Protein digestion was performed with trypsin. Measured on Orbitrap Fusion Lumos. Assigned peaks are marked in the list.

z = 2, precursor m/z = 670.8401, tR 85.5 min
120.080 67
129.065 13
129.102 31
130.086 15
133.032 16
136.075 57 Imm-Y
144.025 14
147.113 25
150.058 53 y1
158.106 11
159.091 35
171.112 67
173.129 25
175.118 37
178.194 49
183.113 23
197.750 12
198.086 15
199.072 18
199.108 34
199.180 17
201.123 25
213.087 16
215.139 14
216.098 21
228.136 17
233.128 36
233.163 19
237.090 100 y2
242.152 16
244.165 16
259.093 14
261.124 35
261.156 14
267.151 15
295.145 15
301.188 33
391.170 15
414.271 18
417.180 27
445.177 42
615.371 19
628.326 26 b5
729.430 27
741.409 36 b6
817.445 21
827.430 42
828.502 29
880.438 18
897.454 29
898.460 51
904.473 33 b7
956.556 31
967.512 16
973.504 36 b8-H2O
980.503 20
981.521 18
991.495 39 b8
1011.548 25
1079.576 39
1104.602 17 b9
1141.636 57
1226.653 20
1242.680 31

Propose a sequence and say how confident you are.
  KQIEELYSISM: 0.99

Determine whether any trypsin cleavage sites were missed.
Cleavage did not occur after K1; the total is 1.

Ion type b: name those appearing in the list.
b5, b6, b7, b8 and b9.

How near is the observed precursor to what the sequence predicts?
We calculate m/z 670.8420, so the error is -2.8 ppm.

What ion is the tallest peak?
The signal at m/z 237.090 is annotated y2: the last 2 residues (SM), charge 1+.